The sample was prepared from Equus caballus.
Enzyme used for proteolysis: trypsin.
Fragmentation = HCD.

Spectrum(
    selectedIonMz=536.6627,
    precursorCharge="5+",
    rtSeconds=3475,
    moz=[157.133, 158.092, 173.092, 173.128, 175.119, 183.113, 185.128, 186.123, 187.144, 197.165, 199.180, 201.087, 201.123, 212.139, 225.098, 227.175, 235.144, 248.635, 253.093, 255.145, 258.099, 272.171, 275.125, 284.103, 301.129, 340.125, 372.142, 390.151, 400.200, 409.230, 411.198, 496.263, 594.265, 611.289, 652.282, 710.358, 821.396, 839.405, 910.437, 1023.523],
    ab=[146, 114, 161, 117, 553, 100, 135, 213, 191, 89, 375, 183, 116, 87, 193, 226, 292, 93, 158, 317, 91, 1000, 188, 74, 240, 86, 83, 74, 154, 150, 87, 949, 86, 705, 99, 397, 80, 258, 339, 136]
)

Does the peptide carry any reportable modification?
Yes. Modification list: oxidation on M6.

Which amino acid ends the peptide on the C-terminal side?
It is arginine (R).

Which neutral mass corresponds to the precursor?
The expression (m/z − 1.00728) × 5 evaluates to 2678.277 Da.

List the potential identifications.
VYHHDM(ox)ETESGKLLLAEVDSHPR (confidence 99%)

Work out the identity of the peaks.
157.133 is int(LA-CO), 158.092 is y1-NH3+, 173.092 is int(AE-CO), 175.119 is y1+, 185.128 is int(LA), 186.123 is int(GK), 199.180 is int(LL-CO), 201.087 is int(AE), 225.098 is int(SH), 227.175 is int(LL), 235.144 is a2+, 248.635 is y4++, 253.093 is int(HD), 255.145 is y2-NH3+, 272.171 is y2+, 275.125 is int(HH), 301.129 is int(YH), 340.125 is int(DSH), 390.151 is int(HHD), 400.200 is b3+, 409.230 is y3+, 411.198 is y7-H2O++, 496.263 is y4+, 594.265 is y5-NH3+, 611.289 is y5+, 652.282 is b5+, 710.358 is y6+, 821.396 is y7-H2O+, 839.405 is y7+, 910.437 is y8+, 1023.523 is y9+